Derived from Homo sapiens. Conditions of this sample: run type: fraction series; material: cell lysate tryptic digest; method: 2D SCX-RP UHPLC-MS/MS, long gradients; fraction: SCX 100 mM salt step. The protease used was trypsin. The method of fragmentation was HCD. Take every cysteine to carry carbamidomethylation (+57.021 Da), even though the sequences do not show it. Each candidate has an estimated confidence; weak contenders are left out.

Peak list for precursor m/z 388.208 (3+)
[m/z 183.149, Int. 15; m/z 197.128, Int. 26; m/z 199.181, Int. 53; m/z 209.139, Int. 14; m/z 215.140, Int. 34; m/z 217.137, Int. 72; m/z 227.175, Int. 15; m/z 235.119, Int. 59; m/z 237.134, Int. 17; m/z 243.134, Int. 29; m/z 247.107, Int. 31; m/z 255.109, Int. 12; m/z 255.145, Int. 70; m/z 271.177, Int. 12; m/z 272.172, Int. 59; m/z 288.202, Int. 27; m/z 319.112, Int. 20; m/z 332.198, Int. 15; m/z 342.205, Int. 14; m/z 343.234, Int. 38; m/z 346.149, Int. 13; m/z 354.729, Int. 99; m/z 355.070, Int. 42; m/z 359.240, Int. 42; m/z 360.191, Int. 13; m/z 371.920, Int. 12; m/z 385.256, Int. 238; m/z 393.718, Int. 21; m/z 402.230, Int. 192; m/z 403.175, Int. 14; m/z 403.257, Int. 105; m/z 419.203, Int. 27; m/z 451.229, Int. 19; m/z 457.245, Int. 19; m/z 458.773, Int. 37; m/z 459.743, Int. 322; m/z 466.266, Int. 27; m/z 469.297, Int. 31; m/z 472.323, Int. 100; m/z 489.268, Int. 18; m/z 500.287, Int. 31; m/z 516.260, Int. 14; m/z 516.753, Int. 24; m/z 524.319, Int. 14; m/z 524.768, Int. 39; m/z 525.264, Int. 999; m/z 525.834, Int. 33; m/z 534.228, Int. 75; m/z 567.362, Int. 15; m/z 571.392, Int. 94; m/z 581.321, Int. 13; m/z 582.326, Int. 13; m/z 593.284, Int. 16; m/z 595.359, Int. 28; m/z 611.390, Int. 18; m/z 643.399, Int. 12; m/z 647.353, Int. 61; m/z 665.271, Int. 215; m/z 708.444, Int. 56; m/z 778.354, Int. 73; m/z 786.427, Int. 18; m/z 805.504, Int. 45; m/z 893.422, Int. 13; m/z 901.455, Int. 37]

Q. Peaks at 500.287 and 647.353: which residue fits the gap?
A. They sit 147.066 apart, and that matches phenylalanine (F) (residue mass 147.068).

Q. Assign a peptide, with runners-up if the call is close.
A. IMDRFN(+0.98)LPR
Confidence: confident

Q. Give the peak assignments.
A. 525.264 -> y8(2+), 459.743 -> y7(2+), 385.256 -> y3, 402.230 -> y6(2+), 534.228 -> int. DRFN(+0.98), 778.354 -> b6, 217.137 -> a2, 255.145 -> y2-NH3, 647.353 -> y5, 272.172 -> y2, 901.455 -> y7-NH3, 500.287 -> y4, 419.203 -> int. DRF, 516.753 -> y8-NH3(2+), 393.718 -> y6-NH3(2+), 451.229 -> y7-NH3(2+), 786.427 -> y6-NH3, 403.175 -> int. MDR, 516.260 -> b4

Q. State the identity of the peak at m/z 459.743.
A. At m/z 459.743: y7(2+), corresponding to the last 7 residues (DRFNLPR), charge 2+.

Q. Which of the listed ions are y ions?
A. y2, y3, y4, y5, y6, y7 and y8.

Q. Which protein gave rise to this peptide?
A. ATP-dependent RNA helicase DHX15 (DHX15, O43143), residues 667 to 675.